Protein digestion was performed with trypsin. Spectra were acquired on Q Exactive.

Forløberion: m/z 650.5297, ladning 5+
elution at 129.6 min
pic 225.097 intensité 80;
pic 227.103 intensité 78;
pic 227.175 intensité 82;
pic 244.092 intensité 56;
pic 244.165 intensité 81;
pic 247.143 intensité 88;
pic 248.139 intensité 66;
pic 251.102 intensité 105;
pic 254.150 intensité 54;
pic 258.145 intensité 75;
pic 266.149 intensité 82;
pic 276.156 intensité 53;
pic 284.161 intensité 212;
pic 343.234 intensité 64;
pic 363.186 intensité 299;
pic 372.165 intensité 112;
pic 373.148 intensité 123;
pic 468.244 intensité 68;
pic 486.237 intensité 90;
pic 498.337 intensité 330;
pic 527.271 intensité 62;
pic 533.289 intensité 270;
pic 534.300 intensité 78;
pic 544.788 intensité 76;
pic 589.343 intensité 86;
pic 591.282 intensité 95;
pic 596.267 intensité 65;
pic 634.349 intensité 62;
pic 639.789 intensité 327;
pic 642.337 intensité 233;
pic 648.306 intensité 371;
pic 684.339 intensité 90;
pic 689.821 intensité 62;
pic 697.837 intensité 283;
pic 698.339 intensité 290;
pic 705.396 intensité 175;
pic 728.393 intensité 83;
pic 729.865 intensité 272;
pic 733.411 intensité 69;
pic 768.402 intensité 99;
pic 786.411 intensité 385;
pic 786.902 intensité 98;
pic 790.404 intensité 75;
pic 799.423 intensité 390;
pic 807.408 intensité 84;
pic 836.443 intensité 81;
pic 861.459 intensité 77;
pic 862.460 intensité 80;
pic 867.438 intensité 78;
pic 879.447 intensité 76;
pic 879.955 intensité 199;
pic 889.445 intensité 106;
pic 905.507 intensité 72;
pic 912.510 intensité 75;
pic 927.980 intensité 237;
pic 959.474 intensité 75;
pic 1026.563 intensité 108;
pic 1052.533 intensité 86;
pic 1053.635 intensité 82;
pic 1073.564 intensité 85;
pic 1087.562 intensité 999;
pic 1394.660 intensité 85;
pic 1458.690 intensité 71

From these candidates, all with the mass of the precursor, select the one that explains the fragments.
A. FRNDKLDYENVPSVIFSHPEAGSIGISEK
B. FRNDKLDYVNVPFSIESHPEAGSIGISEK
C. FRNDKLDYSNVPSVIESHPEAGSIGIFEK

Option A.

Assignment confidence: secure
Ions assigned:
y11+ 1087.562
y15++ 786.411
b10++ 648.306
b10-NH3++ 639.789
y3+ 363.186
b11++ isotope 698.339
b11++ 697.837
y14++ 729.865
y5+ 533.289
y18++ 927.980
int. VPS 284.161
int. FSH 372.165
b7+ 889.445
b9++ 591.282
b8+ 1052.533
b11+ 1394.660
int. VPS-H2O 266.149
y9+ isotope 862.460
int. SH 225.097
int. PE 227.103
y9+ 861.459
y17++ 879.447
y2-H2O+ 258.145
y7+ 733.411
int. EN 244.092
y2+ 276.156